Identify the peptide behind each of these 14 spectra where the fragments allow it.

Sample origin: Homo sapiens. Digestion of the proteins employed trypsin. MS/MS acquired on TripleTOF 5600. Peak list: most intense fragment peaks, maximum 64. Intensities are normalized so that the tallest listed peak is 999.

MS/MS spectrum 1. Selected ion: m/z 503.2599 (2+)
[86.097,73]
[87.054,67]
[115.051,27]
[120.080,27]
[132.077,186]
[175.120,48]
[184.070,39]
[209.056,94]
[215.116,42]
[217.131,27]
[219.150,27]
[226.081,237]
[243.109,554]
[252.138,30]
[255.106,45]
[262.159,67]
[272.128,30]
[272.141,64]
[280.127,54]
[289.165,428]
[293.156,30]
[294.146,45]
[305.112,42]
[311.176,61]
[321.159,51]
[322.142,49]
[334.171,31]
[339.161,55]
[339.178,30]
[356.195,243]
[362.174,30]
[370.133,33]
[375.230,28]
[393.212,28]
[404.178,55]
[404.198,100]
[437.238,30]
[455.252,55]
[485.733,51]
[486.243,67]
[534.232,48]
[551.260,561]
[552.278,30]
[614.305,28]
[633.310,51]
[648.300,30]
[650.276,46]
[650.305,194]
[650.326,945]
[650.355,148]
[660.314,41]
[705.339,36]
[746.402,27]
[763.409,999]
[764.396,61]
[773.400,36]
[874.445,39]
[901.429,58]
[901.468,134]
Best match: NQIVFDNR
Confidence: 99%
Precursor mass error: +1.3 ppm; Bonds covered: 5 of 7; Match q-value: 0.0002; Organism: Homo sapiens; Neutral mass: 1004.505 Da
Fragment assignments: {"immonium L/I": 86.097, "a1": 87.054, "immonium F": 120.080, "y1": 175.120, "a2": 215.116, "b2-NH3": 226.081, "b2": 243.109, "y2": 289.165, "b3-NH3": 339.161, "b3": 356.195, "internal-VFD": 362.174, "y7-H2O++": 437.238, "y4-NH3": 534.232, "y4": 551.260, "y5-NH3": 633.310, "y5": 650.326, "y6": 763.409, "y7-NH3": 874.445}

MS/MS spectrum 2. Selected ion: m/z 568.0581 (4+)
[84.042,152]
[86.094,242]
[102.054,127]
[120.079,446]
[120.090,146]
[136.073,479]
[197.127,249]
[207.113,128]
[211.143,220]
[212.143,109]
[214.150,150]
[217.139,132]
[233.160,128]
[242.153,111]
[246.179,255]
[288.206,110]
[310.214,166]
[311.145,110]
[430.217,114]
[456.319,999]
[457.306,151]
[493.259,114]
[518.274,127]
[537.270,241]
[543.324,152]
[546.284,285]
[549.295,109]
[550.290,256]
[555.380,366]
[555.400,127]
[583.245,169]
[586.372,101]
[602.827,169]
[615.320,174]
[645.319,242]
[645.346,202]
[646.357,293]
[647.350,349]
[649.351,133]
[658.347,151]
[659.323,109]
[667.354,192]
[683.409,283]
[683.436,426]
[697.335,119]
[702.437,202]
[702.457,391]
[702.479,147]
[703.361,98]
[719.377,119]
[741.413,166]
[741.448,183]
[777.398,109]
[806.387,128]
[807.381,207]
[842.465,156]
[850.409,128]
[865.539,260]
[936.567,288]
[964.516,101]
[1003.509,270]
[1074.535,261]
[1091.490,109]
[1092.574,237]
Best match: QISQEHTPVALEAYFVPLVK
Confidence: 90%
Precursor mass error: -5.3 ppm; Bonds covered: 10 of 19; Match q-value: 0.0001; Organism: Homo sapiens; Neutral mass: 2268.203 Da
Fragment assignments: {"immonium L/I": 86.094, "immonium F": 120.079, "immonium Y": 136.073, "b2": 242.153, "y2": 246.179, "internal-VPL": 310.214, "y4": 456.319, "b10-H2O++": 537.270, "b10++": 546.284, "y5": 555.380, "b11++": 602.827, "b12-H2O++": 658.347, "b12++": 667.354, "y6": 702.457, "b7-H2O": 806.387, "b7-NH3": 807.381, "y15++": 842.465, "y7": 865.539, "y8": 936.567, "b18-H2O++": 1003.509, "b10-NH3": 1074.535}

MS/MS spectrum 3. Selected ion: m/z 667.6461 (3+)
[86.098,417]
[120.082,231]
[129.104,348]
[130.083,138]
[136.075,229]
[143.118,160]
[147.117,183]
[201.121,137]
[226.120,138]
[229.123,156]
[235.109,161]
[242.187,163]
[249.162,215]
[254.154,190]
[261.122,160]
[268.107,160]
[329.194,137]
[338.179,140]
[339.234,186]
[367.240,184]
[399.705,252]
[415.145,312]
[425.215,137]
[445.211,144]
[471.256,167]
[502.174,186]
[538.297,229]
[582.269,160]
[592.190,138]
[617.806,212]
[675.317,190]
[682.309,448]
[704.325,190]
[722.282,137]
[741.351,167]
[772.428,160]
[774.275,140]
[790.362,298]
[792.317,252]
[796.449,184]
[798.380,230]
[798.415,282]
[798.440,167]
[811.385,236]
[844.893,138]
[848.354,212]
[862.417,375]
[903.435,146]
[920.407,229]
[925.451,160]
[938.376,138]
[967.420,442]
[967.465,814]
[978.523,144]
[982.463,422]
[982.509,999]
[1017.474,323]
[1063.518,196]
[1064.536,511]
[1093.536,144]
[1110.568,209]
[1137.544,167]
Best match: C(+57.02)TNSEVTVQPSPYLSYR
Confidence: 90%
Precursor mass error: -7.2 ppm; Bonds covered: 7 of 16; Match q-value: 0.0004; Organism: Homo sapiens; Neutral mass: 1999.916 Da
Fragment assignments: {"immonium L/I": 86.098, "immonium Y": 136.075, "y2": 338.179, "y6++": 399.705, "y3": 425.215, "internal-PSPY": 445.211, "y4": 538.297, "b7": 792.317, "y6": 798.415, "y8": 982.509, "y9-NH3": 1093.536, "y9": 1110.568}

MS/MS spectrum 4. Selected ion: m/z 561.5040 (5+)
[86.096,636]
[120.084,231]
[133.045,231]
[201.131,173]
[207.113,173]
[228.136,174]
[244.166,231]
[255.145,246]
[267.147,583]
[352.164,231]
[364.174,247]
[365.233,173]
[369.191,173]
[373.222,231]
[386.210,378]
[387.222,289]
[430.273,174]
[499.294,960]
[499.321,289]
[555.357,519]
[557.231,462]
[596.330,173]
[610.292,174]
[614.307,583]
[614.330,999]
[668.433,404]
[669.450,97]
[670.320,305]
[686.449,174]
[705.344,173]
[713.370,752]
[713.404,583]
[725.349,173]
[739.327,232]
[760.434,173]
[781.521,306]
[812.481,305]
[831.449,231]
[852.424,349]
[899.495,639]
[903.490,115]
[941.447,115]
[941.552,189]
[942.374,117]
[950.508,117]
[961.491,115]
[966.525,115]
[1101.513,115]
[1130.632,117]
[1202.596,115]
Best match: FFGPLSSNTLHQVASYLC(+57.02)LLPTLPK
Confidence: 90%
Precursor mass error: +2.1 ppm; Bonds covered: 6 of 24; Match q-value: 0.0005; Organism: Homo sapiens; Neutral mass: 2802.484 Da
Fragment assignments: {"immonium L/I": 86.096, "immonium F": 120.084, "immonium C(cam)": 133.045, "y2": 244.166, "a2": 267.147, "b3": 352.164, "y5": 555.357, "y6": 668.433, "y7": 781.521, "y8": 941.552}

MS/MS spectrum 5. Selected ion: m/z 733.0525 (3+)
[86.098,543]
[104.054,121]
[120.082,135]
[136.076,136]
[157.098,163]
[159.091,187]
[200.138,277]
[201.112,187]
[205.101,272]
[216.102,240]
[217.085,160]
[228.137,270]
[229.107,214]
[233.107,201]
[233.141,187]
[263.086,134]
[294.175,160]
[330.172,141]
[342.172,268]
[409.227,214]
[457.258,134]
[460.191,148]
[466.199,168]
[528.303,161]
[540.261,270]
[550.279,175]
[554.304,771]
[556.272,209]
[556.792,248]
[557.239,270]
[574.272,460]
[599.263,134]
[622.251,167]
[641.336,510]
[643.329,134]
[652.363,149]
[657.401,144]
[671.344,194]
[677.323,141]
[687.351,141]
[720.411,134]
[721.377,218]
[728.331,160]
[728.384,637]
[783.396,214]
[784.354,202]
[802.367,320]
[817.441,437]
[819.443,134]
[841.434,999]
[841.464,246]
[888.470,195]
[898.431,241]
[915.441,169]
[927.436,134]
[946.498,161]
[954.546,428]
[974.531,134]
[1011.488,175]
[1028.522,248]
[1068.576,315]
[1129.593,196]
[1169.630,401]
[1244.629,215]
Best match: TMNLNPMILTNILSSPYFK
Confidence: 99%
Precursor mass error: +1.5 ppm; Bonds covered: 11 of 18; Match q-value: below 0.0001; Organism: Homo sapiens; Neutral mass: 2196.136 Da
Fragment assignments: {"immonium L/I": 86.098, "immonium M": 104.054, "immonium F": 120.082, "immonium Y": 136.076, "a2": 205.101, "internal-TN": 216.102, "internal-NL": 228.137, "y3": 457.258, "y4": 554.304, "b5-H2O": 556.272, "b5-NH3": 557.239, "b5": 574.272, "y5": 641.336, "y6": 728.384, "b7-H2O": 784.354, "b7": 802.367, "y7": 841.434, "b8-NH3": 898.431, "b8": 915.441, "y8": 954.546, "y17-NH3++": 974.531, "b9-NH3": 1011.488, "b9": 1028.522, "y9": 1068.576, "b10": 1129.593, "y10": 1169.630}

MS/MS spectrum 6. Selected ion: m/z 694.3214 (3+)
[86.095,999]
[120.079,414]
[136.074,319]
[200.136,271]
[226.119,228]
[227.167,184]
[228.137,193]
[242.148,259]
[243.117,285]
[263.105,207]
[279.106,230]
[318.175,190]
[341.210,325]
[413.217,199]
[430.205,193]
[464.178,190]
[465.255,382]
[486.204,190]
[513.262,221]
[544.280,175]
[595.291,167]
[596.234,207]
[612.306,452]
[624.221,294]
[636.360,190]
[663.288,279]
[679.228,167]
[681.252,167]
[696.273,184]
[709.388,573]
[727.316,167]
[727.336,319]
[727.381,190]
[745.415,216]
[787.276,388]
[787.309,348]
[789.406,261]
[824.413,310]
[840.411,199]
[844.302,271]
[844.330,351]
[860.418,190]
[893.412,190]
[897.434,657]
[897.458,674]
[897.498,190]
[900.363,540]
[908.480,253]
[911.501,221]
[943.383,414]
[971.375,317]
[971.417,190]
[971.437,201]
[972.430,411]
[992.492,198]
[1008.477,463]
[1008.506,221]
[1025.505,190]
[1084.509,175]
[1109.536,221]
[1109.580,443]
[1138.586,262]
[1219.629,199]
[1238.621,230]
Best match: YDFDSSEVLQGLDFFGNK
Confidence: 99%
Precursor mass error: -0.1 ppm; Bonds covered: 10 of 17; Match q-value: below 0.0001; Organism: Homo sapiens; Neutral mass: 2079.942 Da
Fragment assignments: {"immonium L/I": 86.095, "immonium F": 120.079, "immonium Y": 136.074, "y3": 318.175, "y4": 465.255, "y9++": 513.262, "y5-NH3": 595.291, "y5": 612.306, "y6": 727.336, "y13++": 727.381, "y7": 840.411, "b7": 844.302, "y16-NH3++": 893.412, "y8": 897.458, "b8": 943.383, "y9-NH3": 1008.477, "y9": 1025.505, "y10": 1138.586, "y11-H2O": 1219.629}

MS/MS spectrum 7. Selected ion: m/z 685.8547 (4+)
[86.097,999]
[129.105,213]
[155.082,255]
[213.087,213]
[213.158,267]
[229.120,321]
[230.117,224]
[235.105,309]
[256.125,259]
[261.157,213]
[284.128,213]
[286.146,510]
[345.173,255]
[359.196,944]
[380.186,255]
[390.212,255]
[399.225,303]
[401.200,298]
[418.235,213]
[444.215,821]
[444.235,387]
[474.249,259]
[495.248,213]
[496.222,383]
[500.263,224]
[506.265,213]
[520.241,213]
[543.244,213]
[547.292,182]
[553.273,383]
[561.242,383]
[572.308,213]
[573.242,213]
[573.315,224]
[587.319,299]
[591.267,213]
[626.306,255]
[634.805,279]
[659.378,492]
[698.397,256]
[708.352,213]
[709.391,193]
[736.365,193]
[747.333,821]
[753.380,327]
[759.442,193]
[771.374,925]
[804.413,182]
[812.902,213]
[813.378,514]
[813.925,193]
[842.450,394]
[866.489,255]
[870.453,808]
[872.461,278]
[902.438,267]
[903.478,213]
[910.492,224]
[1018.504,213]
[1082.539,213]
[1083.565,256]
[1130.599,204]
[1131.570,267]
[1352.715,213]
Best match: LDLGIFISSVAPGGPADLDGC(+57.02)LKPGDR
Confidence: 90%
Precursor mass error: -0.2 ppm; Bonds covered: 7 of 26; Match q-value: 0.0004; Organism: Homo sapiens; Neutral mass: 2739.390 Da
Fragment assignments: {"immonium L/I": 86.097, "b2": 229.120, "b4": 399.225, "y4": 444.215, "y5": 572.308, "b6": 659.378, "y16++": 812.902, "y8": 902.438}

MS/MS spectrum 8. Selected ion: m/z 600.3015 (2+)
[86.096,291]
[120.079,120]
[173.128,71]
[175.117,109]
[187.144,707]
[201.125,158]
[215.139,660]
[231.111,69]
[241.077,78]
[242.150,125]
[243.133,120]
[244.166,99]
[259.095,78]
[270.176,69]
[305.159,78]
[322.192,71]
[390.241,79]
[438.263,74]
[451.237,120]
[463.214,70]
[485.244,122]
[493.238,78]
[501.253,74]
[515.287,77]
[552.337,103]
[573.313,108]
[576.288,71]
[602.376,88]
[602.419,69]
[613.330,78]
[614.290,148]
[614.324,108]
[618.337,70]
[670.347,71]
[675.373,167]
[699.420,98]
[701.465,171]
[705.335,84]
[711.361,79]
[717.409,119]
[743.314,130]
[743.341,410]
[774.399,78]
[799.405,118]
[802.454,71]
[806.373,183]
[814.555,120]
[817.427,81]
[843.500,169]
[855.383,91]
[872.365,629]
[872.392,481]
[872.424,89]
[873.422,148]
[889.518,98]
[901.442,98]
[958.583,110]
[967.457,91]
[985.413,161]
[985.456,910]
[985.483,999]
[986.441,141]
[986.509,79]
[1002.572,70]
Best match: TLLEEEYFR
Confidence: 99%
Precursor mass error: +1.2 ppm; Bonds covered: 7 of 8; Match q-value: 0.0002; Organism: Homo sapiens; Neutral mass: 1198.588 Da
Fragment assignments: {"immonium L/I": 86.096, "immonium F": 120.079, "y1": 175.117, "a2": 187.144, "b2": 215.139, "internal-LE": 243.133, "y2-NH3": 305.159, "y2": 322.192, "y3": 485.244, "y7++": 493.238, "y4": 614.290, "y5": 743.341, "y6": 872.365, "y7-H2O": 967.457, "y7": 985.456}

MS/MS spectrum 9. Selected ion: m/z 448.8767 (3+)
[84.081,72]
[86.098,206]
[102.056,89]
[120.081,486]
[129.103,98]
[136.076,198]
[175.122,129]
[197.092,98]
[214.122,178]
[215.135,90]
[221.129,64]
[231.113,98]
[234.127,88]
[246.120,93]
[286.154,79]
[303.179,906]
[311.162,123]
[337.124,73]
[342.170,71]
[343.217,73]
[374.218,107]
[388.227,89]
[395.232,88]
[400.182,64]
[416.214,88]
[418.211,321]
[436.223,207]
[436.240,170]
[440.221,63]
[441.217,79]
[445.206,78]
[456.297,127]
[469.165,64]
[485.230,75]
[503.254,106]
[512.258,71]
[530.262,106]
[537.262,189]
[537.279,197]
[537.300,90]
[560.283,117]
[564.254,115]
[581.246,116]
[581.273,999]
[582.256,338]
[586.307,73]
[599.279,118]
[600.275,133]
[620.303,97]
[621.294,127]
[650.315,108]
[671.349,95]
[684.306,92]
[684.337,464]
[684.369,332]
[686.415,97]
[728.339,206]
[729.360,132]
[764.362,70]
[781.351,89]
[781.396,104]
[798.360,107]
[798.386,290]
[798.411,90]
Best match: TGSGLNSFYDQR
Confidence: 99%
Precursor mass error: -1.7 ppm; Bonds covered: 7 of 11; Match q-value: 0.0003; Organism: Homo sapiens; Neutral mass: 1343.608 Da
Fragment assignments: {"immonium L/I": 86.098, "immonium F": 120.081, "immonium Y": 136.076, "y1": 175.122, "y2-NH3": 286.154, "y2": 303.179, "b5": 416.214, "y3": 418.211, "b6-H2O": 512.258, "b6": 530.262, "y4-NH3": 564.254, "y4": 581.273, "b7-H2O": 599.279, "b7-NH3": 600.275, "y5": 728.339, "b8": 764.362, "y6-NH3": 798.360}

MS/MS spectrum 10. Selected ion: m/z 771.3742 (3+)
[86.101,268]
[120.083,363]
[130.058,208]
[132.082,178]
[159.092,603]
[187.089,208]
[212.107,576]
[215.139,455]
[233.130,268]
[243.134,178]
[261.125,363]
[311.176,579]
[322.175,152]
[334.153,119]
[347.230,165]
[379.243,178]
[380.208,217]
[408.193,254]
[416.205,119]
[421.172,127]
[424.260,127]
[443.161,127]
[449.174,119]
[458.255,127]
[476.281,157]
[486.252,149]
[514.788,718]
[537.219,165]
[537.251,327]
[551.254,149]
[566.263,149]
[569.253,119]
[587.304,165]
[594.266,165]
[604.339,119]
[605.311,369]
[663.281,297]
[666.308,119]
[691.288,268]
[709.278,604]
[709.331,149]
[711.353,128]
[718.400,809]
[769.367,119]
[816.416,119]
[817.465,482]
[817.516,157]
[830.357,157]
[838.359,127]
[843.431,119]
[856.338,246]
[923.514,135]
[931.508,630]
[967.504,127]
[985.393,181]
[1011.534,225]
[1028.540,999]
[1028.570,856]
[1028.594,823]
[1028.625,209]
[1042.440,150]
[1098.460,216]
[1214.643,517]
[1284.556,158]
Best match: ELPYFEGDFWPNVLEESIK
Confidence: 90%
Precursor mass error: -1.8 ppm; Bonds covered: 8 of 18; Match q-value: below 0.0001; Neutral mass: 2311.101 Da
Fragment assignments: {"immonium F": 120.083, "immonium W": 159.092, "a2": 215.139, "internal-PY-CO": 233.130, "b2": 243.134, "internal-PY": 261.125, "b3-H2O": 322.175, "internal-FW": 334.153, "y3": 347.230, "internal-PYF": 408.193, "y4-H2O": 458.255, "y9++": 514.788, "y5-H2O": 587.304, "y5": 605.311, "internal-PYFEGD": 709.278, "y6": 718.400, "y7": 817.465, "y8": 931.508, "y9-NH3": 1011.534, "y9": 1028.570, "b9": 1098.460, "y10": 1214.643, "b10": 1284.556}

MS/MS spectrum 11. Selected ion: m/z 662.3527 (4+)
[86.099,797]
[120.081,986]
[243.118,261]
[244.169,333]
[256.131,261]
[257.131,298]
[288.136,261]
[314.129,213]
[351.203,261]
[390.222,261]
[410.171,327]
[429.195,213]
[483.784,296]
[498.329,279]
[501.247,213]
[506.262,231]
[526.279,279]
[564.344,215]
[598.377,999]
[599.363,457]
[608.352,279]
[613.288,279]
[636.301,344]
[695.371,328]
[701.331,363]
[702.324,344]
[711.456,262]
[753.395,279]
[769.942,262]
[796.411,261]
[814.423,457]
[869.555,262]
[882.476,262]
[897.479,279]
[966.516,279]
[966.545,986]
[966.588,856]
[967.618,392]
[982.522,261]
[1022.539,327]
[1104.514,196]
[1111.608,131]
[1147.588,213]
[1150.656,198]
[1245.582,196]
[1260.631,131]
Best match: FSAPPNSLVSFFDASLPGTLPVLNR
Confidence: 90%
Precursor mass error: -1.4 ppm; Bonds covered: 6 of 24; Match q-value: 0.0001; Organism: Homo sapiens; Neutral mass: 2645.382 Da
Fragment assignments: {"immonium L/I": 86.099, "immonium F": 120.081, "internal-SAP": 256.131, "b3-H2O": 288.136, "internal-FFD": 410.171, "y9++": 483.784, "y5": 598.377, "b7": 701.331, "y6": 711.456, "b8-H2O": 796.411, "b8": 814.423, "y9": 966.588, "b10-H2O": 982.522, "b11": 1147.588}

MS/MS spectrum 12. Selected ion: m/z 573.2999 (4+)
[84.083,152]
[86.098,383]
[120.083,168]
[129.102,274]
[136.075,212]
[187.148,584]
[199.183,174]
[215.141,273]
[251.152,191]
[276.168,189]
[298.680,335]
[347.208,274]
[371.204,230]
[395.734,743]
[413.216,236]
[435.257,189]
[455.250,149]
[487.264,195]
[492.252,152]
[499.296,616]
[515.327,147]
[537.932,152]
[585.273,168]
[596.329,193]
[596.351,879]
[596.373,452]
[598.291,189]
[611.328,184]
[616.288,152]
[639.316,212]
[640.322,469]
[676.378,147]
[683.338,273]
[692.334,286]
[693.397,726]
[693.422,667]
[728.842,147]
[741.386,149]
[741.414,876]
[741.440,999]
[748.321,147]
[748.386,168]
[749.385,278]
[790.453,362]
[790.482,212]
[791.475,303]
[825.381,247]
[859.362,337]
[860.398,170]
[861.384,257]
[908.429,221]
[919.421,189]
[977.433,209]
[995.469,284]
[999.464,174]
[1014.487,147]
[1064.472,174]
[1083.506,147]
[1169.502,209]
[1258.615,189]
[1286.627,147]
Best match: TLSSPSNRPSGETSVPPPPAVGR
Confidence: 60%
Neutral mass: 2289.170 Da
Fragment assignments: {"immonium L/I": 86.098, "a2": 187.148, "b2": 215.141, "y6++": 298.680, "y7++": 347.208, "y8++": 395.734, "b8-H2O++": 413.216, "y5": 499.296, "y6": 596.351, "b12-H2O++": 598.291, "internal-PSNRPS": 639.316, "y7-NH3": 676.378, "b14-H2O++": 692.334, "y7": 693.397, "y8": 790.453}

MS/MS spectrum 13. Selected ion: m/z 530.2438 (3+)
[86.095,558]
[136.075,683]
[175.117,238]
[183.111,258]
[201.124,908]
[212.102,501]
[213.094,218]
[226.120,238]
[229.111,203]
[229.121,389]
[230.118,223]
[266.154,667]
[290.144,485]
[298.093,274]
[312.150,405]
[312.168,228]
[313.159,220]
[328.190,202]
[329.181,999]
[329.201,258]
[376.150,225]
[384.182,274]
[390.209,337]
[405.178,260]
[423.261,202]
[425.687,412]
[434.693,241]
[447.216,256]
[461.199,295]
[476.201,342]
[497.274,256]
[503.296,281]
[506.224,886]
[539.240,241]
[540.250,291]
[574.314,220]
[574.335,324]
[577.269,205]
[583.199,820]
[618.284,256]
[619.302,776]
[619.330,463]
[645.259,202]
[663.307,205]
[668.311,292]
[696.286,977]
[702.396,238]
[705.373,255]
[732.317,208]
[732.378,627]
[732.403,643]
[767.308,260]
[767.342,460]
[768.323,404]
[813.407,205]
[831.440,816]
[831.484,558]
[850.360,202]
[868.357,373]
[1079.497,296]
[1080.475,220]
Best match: NNHC(+57.02)GIATAASYPNV
Confidence: 90%
Precursor mass error: -0.3 ppm; Bonds covered: 4 of 14; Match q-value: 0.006; Organism: Homo sapiens; Neutral mass: 1587.710 Da
Fragment assignments: {"immonium L/I": 86.095, "immonium Y": 136.075, "y3-NH3": 312.150, "y3": 329.181, "b8-H2O++": 425.687, "b8++": 434.693, "b9-H2O++": 461.199, "b5": 583.199, "b6": 696.286, "b8-H2O": 850.360, "b8": 868.357}

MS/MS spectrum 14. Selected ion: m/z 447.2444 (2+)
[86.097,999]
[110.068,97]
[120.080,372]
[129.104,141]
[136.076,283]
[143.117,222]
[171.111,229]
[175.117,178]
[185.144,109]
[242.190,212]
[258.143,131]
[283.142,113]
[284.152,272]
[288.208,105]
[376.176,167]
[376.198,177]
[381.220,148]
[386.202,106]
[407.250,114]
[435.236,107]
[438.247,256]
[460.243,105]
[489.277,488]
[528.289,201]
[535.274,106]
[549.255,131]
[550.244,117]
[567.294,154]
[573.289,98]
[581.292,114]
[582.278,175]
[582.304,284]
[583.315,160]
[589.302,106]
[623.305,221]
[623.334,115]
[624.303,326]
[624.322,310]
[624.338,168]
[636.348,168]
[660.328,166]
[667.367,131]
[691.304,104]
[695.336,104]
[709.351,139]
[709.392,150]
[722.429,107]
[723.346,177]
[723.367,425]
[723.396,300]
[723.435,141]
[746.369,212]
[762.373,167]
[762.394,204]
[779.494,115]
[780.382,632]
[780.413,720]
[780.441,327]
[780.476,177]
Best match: IGSFLSNR
Confidence: 99%
Precursor mass error: -2.7 ppm; Bonds covered: 6 of 7; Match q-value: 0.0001; Organism: Homo sapiens; Neutral mass: 892.474 Da
Fragment assignments: {"immonium L/I": 86.097, "immonium F": 120.080, "a2": 143.117, "b2": 171.111, "y1": 175.117, "b3": 258.143, "y3": 376.198, "p-H2O++": 438.247, "y4": 489.277, "y5": 636.348, "y6": 723.367, "y7-H2O": 762.394, "y7": 780.413}